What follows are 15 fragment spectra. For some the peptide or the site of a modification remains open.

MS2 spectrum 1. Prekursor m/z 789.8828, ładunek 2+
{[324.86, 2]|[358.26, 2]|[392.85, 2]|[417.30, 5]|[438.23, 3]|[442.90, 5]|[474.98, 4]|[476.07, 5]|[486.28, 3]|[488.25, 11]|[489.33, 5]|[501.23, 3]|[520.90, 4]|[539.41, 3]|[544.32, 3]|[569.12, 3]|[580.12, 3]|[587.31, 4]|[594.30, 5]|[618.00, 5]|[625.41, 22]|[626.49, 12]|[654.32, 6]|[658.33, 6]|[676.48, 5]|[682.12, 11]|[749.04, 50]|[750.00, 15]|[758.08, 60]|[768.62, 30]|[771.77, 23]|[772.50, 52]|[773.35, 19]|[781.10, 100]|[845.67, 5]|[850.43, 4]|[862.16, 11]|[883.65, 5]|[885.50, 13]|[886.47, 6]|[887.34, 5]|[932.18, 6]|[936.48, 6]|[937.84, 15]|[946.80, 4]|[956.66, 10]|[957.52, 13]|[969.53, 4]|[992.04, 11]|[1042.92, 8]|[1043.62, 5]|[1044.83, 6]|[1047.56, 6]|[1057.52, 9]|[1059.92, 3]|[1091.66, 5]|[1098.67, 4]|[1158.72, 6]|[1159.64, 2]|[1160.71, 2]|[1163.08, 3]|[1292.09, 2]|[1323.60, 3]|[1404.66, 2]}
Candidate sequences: {"ESGM[Oxidation]TTAFIHALER": "near certain"}
Formula: C67H107N19O23S
Precursor error: +0.2 ppm
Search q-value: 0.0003
Protein: DENN domain-containing protein 4C (DENND4C, Q5VZ89)
Observed mass: 1577.751 Da
Fragment ions:
parent-H2O++: 781.10
y_5+: 625.41
y_7+: 885.50
y_5+ 13C: 626.49
y_4+: 488.25
y_12++: 682.12
y_8+: 956.66
y_9+: 1057.52
y_10+: 1158.72
y_7+ 13C: 886.47
b_9-H2O+: 936.48
y_3+: 417.30
b_10+: 1091.66
b_13+: 1404.66
y_10+ 13C: 1159.64

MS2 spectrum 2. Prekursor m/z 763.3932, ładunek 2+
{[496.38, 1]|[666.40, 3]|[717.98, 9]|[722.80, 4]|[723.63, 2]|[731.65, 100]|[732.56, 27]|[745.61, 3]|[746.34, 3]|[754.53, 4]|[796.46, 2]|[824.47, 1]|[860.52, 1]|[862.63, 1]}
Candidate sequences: {"M[Oxidation]RQSVLEGLSFSR": "very likely"}
Formula: C64H108N20O21S
Precursor error: -0.0 ppm
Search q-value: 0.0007
Protein: Constitutive coactivator of PPAR-gamma-like protein 1 (FAM120A, Q9NZB2)
Observed mass: 1524.772 Da
Fragment ions:
b_6+: 731.65
b_6+ 13C: 732.56
parent-H2O++: 754.53
y_6+: 666.40
b_7+: 860.52
y_4+: 496.38

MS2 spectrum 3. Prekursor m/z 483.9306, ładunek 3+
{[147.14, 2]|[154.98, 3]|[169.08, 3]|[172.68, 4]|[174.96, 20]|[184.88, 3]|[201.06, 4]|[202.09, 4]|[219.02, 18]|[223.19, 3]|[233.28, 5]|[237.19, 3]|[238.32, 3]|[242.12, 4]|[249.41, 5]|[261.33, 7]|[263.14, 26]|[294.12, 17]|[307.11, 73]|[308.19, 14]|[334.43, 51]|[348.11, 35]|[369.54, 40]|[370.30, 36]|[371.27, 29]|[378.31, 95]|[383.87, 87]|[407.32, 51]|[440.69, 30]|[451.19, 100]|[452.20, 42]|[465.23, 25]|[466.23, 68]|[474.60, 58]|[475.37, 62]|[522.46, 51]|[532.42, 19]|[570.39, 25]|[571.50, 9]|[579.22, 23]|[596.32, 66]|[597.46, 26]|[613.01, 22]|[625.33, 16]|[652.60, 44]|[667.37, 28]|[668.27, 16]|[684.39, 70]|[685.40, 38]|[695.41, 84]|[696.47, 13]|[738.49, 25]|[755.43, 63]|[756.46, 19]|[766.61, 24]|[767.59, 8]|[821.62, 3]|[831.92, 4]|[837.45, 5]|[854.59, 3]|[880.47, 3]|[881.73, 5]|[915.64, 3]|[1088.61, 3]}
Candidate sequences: {"AEKVPAVANYIM[Oxidation]K": "near certain"}
Formula: C65H108N16O19S
Precursor error: +0.2 ppm
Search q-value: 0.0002
Protein: Activity-dependent neuroprotector homeobox protein (ADNP, Q9H2P0)
Observed mass: 1448.770 Da
Fragment ions:
y_6++: 378.31
b_8++: 383.87
b_7+: 695.41
y_5+: 684.39
b_6+: 596.32
y_6+: 755.43
b_10++: 522.46
y_3+: 407.32
b_12++: 652.60
y_5+ 13C: 685.40
b_7++: 348.11
b_9++: 440.69
y_5-NH3+: 667.37
b_6+ 13C: 597.46
b_5++: 263.14
y_4+: 570.39
a_8+ or y_6-NH3+: 738.49
b_8+: 766.61
b_11++: 579.22
y_6+ 13C: 756.46
y_2+: 294.12
y_11++: 625.33
b_7+ 13C: 696.47
y_4+ 13C: 571.50
b_8+ 13C: 767.59
y_7-NH3+: 837.45
b_2+: 201.06
y_7+: 854.59
b_9+: 880.47
y_1+: 147.14

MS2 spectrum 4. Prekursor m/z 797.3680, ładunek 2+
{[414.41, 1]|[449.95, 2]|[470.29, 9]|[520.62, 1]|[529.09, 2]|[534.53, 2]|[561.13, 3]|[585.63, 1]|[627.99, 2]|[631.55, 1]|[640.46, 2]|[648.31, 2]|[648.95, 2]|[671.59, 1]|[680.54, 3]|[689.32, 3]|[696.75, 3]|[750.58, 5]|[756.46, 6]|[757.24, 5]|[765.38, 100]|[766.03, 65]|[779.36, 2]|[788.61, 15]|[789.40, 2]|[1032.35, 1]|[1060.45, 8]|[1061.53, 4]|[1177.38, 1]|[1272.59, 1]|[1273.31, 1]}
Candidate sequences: {"SEQESGNGRDVLM[Oxidation]R": "very likely"}
Formula: C61H104N22O26S
Precursor error: +0.1 ppm
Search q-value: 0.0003
Protein: Transformation/transcription domain-associated protein (TRRAP, Q9Y4A5)
Observed mass: 1592.721 Da
Fragment ions:
parent-H2O++: 788.61
b_10+: 1060.45
b_10+ 13C: 1061.53
b_5+: 561.13
y_12-H2O++: 680.54
y_12++: 689.32
y_4+: 534.53
b_12+: 1272.59

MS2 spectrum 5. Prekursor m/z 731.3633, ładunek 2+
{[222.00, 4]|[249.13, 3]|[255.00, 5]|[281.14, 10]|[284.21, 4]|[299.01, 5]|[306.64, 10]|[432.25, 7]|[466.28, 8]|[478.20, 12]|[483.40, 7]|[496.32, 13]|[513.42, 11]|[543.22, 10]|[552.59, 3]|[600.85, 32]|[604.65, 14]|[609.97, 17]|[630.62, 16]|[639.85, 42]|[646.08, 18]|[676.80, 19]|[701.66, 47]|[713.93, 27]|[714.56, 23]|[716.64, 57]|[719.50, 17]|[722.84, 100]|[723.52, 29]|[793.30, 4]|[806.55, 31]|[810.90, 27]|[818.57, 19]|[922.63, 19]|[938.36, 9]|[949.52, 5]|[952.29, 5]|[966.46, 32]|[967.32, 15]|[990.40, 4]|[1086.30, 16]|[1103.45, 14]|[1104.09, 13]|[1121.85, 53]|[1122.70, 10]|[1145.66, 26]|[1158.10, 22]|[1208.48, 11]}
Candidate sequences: {"SPRPGSSAPEHSPR": "very likely"}
Formula: C60H96N22O21
Precursor error: +0.0 ppm
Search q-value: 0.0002
Protein: Serine/threonine-protein kinase ULK1 (ULK1, O75385)
Observed mass: 1460.712 Da
Fragment ions:
parent-H2O++: 722.84
y_11+: 1121.85
b_10+: 966.46
b_11+: 1103.45
y_4+: 496.32
b_5-NH3+ or y_4-H2O+: 478.20
y_11+ 13C: 1122.70
y_2-NH3+: 255.00
y_7+: 793.30

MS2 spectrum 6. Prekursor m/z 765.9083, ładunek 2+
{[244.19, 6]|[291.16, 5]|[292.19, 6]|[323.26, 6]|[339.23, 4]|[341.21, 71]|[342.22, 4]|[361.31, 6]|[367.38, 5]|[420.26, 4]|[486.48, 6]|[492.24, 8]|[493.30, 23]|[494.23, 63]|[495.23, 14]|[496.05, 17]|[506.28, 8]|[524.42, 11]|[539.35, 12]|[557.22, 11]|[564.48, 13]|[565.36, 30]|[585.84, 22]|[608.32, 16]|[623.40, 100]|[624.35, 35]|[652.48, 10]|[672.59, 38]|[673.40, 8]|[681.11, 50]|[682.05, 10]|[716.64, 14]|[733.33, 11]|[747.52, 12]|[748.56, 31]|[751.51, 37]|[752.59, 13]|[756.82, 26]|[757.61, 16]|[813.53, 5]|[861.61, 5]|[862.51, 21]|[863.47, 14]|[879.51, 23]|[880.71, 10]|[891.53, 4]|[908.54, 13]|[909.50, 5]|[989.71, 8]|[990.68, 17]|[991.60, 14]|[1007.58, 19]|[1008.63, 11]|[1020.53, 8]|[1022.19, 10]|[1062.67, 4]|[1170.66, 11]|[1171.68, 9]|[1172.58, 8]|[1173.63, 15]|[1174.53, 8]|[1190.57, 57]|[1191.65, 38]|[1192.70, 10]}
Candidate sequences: {"LKDEHLHM[Oxidation]PGIPK": "toss-up", "APELKEKLEESEK with an M+1 precursor": "long shot"}
Observed mass: 1529.802 Da
Fragment ions (top candidate):
b_5+: 623.40
b_5+ 13C: 624.35
parent-H2O++: 756.82
y_5-H2O+: 493.30
y_8+: 908.54
b_8+: 1020.53
b_4+: 486.48
y_2+: 244.19
y_8+ 13C: 909.50
y_8-NH3+: 891.53

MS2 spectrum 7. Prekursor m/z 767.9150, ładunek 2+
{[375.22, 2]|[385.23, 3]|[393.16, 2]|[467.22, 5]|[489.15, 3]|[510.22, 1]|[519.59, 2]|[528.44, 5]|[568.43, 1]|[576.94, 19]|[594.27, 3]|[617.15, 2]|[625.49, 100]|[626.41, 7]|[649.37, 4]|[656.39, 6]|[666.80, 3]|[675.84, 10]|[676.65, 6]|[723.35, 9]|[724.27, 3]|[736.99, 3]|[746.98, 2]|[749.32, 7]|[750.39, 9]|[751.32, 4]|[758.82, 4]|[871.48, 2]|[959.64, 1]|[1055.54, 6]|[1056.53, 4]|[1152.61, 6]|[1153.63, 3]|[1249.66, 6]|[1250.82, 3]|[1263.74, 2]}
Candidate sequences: {"SPTPPPSSKPSSIPR": "near certain"}
Formula: C67H111N19O22
Precursor error: +0.2 ppm
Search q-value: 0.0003
Protein: Transcription factor SPT20 homolog (SUPT20H, Q8NEM7)
Observed mass: 1533.815 Da
Fragment ions:
y_12++: 625.49
y_11++: 576.94
y_13++: 675.84
a_8+: 723.35
y_10+: 1055.54
y_6+: 656.39
y_12+: 1249.66
y_11+: 1152.61
y_10++: 528.44
y_10+ 13C: 1056.53
b_8+: 751.32
parent-H2O++: 758.82
y_13-H2O++: 666.80
y_11+ 13C: 1153.63
y_12+ 13C: 1250.82
y_3+: 385.23
y_8+: 871.48
b_13+: 1263.74

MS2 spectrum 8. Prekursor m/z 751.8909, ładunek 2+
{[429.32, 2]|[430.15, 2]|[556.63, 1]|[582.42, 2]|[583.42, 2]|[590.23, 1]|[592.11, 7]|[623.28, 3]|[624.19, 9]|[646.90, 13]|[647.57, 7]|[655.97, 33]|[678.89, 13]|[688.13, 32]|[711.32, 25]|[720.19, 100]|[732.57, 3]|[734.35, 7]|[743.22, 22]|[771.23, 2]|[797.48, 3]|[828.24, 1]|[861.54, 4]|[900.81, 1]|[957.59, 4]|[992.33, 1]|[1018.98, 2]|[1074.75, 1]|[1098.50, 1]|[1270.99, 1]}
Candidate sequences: {"ELM[Oxidation]RGEEGRPGKK": "very likely"}
Formula: C61H107N21O21S
Precursor error: +0.1 ppm
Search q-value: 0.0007
Protein: Chromodomain-helicase-DNA-binding protein 4 (CHD4, Q14839)
Observed mass: 1501.767 Da
Fragment ions:
parent-H2O++: 743.22
y_9+: 957.59
b_7+: 861.54
b_6+: 732.57
y_4+: 429.32

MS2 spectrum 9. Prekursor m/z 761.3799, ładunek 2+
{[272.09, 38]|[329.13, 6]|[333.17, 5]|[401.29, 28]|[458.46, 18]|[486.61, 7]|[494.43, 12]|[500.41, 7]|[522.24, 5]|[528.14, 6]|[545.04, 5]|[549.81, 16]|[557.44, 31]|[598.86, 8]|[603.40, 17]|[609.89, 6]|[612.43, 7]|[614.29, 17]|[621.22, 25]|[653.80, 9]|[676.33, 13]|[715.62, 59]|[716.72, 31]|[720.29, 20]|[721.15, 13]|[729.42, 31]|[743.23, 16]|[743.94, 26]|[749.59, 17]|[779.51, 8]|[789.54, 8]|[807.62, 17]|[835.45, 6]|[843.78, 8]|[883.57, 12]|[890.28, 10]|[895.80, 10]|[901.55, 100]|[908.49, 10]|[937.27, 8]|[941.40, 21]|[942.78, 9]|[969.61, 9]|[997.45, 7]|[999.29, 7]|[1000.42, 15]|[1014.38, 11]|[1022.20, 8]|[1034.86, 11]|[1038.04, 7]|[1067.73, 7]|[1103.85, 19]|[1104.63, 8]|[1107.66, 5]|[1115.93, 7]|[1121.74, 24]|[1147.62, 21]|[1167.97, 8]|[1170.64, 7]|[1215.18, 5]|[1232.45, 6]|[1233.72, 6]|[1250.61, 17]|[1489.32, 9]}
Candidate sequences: {"GLGM[Oxidation]FVWTNVEPR": "near certain"}
Formula: C69H104N18O19S
Precursor error: +0.4 ppm
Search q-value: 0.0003
Protein: Isoform 2 of Protein capicua homolog (CIC, Q96RK0-2)
Observed mass: 1520.745 Da
Fragment ions:
y_7+: 901.55
y_6+: 715.62
y_2+: 272.09
y_6+ 13C: 716.72
y_3+: 401.29
b_6+: 621.22
b_10+: 1121.74
y_9+: 1147.62
b_11+: 1250.61
y_5+: 614.29
b_7+: 807.62
b_6-H2O+: 603.40
y_8+: 1000.42
y_11++: 676.33
b_8+: 908.49
b_7-H2O+: 789.54
y_4+: 500.41
b_11-H2O+: 1232.45
b_11-NH3+: 1233.72
b_5+: 522.24

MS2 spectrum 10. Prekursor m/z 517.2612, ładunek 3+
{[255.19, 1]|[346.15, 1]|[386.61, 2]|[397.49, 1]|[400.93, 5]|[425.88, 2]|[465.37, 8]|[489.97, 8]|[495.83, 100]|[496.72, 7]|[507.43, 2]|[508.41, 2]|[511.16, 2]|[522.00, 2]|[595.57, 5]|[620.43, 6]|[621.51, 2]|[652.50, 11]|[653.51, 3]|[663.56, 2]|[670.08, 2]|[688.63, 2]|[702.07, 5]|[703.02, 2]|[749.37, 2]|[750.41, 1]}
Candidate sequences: {"[Gln->pyro-Glu]-QLREYQELM[Oxidation]NVK": "near certain"}
Formula: C67H108N18O22S
Precursor error: +0.7 ppm
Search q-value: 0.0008
Protein: Keratin, type II cytoskeletal 8 (KRT8, P05787)
Observed mass: 1548.762 Da
Fragment ions:
b_10++: 652.50
y_5+: 620.43
y_6+: 749.37
y_4+: 507.43
y_5+ 13C: 621.51
y_6+ 13C: 750.41

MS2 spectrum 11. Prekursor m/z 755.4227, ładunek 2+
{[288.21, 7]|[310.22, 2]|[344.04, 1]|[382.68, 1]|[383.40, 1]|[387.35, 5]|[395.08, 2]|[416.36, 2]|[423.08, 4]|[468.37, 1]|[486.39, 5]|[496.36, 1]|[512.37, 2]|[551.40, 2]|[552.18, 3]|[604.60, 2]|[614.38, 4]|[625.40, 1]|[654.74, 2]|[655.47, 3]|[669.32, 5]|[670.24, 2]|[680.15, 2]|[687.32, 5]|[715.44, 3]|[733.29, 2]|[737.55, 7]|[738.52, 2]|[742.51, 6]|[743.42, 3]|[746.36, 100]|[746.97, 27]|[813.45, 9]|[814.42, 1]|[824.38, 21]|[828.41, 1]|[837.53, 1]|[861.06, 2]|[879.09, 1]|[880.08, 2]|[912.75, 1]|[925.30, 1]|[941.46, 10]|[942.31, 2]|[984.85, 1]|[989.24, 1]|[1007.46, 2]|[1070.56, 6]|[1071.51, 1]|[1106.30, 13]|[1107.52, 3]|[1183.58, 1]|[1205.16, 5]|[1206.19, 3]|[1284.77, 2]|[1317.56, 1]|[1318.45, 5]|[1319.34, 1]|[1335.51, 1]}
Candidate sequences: {"QPTLEQAQQVVIR": "near certain"}
Formula: C65H112N20O21
Precursor error: -0.2 ppm
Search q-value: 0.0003
Protein: Kinesin-like protein KIF24 (KIF24, Q5T7B8)
Observed mass: 1508.831 Da
Fragment ions:
parent-H2O++: 746.36
y_8+: 941.46
y_7+: 813.45
y_2+: 288.21
y_9+: 1070.56
y_6+: 742.51
a_6+: 669.32
y_3+: 387.35
y_4+: 486.39
y_5+: 614.38
b_4-NH3+: 423.08
b_5-NH3+: 552.18
y_6+ 13C: 743.42
b_9-NH3+: 1007.46
y_8+ 13C: 942.31
y_7+ 13C: 814.42
y_9+ 13C: 1071.51

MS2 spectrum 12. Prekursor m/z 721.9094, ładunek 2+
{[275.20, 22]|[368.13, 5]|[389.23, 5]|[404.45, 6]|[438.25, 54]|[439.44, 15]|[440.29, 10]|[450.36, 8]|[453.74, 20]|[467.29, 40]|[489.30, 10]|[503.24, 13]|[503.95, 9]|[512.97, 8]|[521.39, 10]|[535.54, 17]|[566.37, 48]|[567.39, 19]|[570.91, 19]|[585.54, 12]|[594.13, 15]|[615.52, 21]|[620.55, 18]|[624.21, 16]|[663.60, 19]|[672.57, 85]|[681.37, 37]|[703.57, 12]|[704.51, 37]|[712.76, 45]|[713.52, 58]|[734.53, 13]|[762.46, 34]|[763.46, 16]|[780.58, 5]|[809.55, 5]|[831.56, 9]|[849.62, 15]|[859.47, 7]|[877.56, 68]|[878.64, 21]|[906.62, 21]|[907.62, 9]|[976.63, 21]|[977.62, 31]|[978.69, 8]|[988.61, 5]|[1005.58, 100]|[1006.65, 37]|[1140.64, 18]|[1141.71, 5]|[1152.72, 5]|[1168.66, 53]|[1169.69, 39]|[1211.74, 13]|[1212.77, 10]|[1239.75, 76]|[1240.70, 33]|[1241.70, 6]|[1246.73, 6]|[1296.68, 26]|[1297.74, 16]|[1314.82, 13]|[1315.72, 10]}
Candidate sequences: {"VPNRVPVSGVYAGK": "near certain"}
Formula: C65H107N19O18
Precursor error: +0.1 ppm
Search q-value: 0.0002
Protein: Centriolar coiled-coil protein of 110 kDa (CCP110, O43303)
Observed mass: 1441.804 Da
Fragment ions:
b_10+: 1005.58
y_13++: 672.57
b_12+: 1239.75
y_9+: 877.56
y_4+: 438.25
b_11+: 1168.66
b_5+: 566.37
parent-H2O++: 712.76
b_4+: 467.29
b_11+ 13C: 1169.69
b_10+ 13C: 1006.65
y_7+: 681.37
b_7+: 762.46
b_12+ 13C: 1240.70
b_13+: 1296.68
y_3+: 275.20
b_9+: 906.62
y_9+ 13C: 878.64
y_10+: 976.63
b_9++: 453.74
y_13-H2O++ or b_6+: 663.60
b_5+ 13C: 567.39
a_11+: 1140.64
b_12++: 620.55
b_13+ 13C: 1297.74
b_8+: 849.62
a_12+: 1211.74
a_7+: 734.53
b_9+ 13C: 907.62
b_8-H2O+: 831.56
b_4-NH3+: 450.36
y_9-H2O+: 859.47
y_12+: 1246.73
b_10-NH3+: 988.61
y_8+: 780.58

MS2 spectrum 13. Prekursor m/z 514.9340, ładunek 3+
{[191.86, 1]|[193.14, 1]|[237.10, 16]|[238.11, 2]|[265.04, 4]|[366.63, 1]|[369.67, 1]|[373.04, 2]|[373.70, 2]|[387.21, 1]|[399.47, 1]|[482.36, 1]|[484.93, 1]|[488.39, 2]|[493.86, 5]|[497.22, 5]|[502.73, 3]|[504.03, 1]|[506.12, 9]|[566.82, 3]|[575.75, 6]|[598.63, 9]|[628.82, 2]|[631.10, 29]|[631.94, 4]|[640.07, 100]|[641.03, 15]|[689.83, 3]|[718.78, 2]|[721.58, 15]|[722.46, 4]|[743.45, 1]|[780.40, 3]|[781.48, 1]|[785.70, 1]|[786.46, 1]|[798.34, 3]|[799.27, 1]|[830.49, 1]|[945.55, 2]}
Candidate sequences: {"TYEQM[Oxidation]EFPLLKK": "very likely"}
Formula: C71H111N15O21S
Precursor error: +0.1 ppm
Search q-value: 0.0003
Protein: Activity-dependent neuroprotector homeobox protein (ADNP, Q9H2P0)
Observed mass: 1541.780 Da
Fragment ions:
y_10++: 640.07
y_10-H2O++: 631.10
a_2+: 237.10
y_11++: 721.58
y_5+: 598.63
y_9++: 575.75
b_2+: 265.04
b_11-H2O++: 689.83
b_6+: 798.34
b_6-H2O+: 780.40
b_7+: 945.55
b_6+ 13C: 799.27
b_6-H2O+ 13C: 781.48

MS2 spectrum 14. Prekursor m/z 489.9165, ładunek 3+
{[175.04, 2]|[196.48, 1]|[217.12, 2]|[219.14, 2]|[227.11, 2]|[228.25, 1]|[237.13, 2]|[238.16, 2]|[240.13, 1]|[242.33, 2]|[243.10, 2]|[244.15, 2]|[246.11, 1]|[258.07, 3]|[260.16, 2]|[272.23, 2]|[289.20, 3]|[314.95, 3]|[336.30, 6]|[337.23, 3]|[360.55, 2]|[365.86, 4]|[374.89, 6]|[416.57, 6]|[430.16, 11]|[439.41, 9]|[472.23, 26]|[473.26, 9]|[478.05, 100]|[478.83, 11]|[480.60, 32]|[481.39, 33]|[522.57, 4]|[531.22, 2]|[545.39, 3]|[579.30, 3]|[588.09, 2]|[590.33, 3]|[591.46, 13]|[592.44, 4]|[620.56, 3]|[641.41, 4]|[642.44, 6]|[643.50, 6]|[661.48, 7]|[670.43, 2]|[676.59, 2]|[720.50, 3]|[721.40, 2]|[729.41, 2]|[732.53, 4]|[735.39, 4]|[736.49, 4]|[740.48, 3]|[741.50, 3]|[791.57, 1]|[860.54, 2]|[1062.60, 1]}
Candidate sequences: {"KIM[Oxidation]GGSGTETTLEK": "near certain"}
Formula: C60H106N16O24S
Precursor error: -0.7 ppm
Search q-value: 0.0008
Protein: Leucine zipper protein 1 (LUZP1, Q86V48)
Observed mass: 1466.728 Da
Fragment ions:
b_10-H2O++: 480.60
y_4-H2O+: 472.23
y_5+: 591.46
b_9-H2O++: 430.16
b_9++: 439.41
y_4-H2O+ 13C: 473.26
b_8++: 374.89
y_5+ 13C: 592.44
y_6+: 720.50
b_6+: 590.33
y_2-H2O+: 258.07
y_13++: 670.43
y_6+ 13C: 721.40

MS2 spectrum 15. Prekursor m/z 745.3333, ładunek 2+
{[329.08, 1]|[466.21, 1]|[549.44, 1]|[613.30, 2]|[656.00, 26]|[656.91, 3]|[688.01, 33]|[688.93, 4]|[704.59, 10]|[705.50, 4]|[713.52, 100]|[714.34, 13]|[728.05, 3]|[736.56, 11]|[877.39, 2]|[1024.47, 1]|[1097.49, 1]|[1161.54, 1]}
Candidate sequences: {"DGRHPQGEQM[Oxidation]YR": "very likely"}
Formula: C60H92N22O21S
Precursor error: -0.5 ppm
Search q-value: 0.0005
Protein: Plectin (PLEC, Q15149)
Observed mass: 1488.652 Da
Fragment ions:
y_11++: 688.01
parent-H2O++: 736.56
b_8+: 877.39
y_4+: 613.30
y_8+: 1024.47
y_9+: 1161.54
b_4+: 466.21
b_3+: 329.08

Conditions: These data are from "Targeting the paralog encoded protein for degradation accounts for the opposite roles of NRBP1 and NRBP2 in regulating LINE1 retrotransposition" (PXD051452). Sample: Homo sapiens. The proteins were cleaved with trypsin. Fragment m/z values are accurate only to about 0.5.